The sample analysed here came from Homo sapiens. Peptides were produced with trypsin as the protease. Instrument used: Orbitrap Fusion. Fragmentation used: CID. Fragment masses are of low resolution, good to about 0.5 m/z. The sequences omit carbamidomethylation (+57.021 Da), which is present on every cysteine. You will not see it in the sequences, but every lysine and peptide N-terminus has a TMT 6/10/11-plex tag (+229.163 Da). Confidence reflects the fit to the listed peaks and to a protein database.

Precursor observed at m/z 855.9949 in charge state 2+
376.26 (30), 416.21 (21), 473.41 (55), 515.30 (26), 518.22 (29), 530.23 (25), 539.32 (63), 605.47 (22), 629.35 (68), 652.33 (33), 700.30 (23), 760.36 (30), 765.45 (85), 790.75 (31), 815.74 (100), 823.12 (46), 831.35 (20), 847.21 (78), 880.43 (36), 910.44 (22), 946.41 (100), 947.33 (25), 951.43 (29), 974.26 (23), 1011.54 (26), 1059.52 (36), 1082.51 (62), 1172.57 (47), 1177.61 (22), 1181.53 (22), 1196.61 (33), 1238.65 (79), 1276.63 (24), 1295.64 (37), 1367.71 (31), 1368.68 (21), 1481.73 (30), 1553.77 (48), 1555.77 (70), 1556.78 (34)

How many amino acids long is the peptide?
The peptide has 11 residues.

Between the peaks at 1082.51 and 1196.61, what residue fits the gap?
A residue mass of 114.04, that of asparagine (N), matches the observed gap of 114.10.

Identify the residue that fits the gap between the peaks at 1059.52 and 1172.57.
gap=113.05; residue=leucine or isoleucine (L/I); residue mass=113.08

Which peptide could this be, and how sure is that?
SVVNMADLIYK [99%]

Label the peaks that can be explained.
* 376.26 = y1
* 416.21 = b2
* 515.30 = b3
* 539.32 = y2
* 629.35 = b4
* 652.33 = y3
* 760.36 = b5
* 765.45 = y4
* 831.35 = b6
* 847.21 = prec-H2O²⁺
* 880.43 = y5
* 946.41 = b7
* 947.33 = b7+i
* 951.43 = y6
* 1059.52 = b8
* 1082.51 = y7
* 1172.57 = b9
* 1196.61 = y8
* 1295.64 = y9

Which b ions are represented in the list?
b2, b3, b4, b5, b6, b7, b8 and b9.

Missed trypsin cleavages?
No missed sites.